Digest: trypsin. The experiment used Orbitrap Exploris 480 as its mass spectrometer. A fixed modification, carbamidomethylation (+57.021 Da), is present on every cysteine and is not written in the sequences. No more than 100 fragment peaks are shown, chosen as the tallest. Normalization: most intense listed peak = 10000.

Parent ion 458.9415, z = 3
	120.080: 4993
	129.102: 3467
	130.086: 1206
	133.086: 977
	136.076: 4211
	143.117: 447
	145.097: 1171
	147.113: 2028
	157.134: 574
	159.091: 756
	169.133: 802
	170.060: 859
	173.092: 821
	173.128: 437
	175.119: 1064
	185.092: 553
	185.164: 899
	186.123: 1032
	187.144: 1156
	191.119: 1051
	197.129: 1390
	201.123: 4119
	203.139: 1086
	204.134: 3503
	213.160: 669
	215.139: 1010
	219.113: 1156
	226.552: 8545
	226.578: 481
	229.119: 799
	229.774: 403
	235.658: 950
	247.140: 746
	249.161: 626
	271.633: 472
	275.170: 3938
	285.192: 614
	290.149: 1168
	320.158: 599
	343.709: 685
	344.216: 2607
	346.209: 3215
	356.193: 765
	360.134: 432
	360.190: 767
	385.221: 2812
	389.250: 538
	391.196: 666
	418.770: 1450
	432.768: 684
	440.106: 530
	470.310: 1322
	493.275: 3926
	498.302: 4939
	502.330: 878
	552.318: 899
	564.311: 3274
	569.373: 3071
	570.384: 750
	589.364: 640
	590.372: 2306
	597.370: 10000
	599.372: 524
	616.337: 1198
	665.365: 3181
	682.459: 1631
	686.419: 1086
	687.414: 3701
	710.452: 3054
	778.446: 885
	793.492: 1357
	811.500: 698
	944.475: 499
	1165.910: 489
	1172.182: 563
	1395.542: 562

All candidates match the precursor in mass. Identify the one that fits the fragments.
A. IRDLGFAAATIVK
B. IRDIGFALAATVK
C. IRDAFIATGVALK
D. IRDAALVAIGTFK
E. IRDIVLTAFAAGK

E, sequence IRDIVLTAFAAGK.

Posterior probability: 99%
Peak labels: 147.113: y1, 204.134: y2, 275.170: y3, 346.209: y4, 493.275: y5, 247.140: y5^2, 564.311: y6, 665.365: y7, 778.446: y8, 385.221: b3, 498.302: b4, 597.370: b5, 710.452: b6, 811.500: b7, 129.102: y1-18, 130.086: y1-17, 186.123: y2-18, 793.492: b7-18, 432.768: b8-18^2, 470.310: a4, 569.373: a5, 682.459: a6, 145.097: internal TA-28, 173.092: internal TA, 185.164: internal IV-28, 187.144: internal LT-28, 191.119: internal AF-28, 197.129: internal LT-18, 201.123: internal DI-28, 213.160: internal IV, 215.139: internal LT, 219.113: internal AF, 229.119: internal DI, 290.149: internal AFA, 320.158: internal TAF, 391.196: internal TAFA, 120.080: imm. F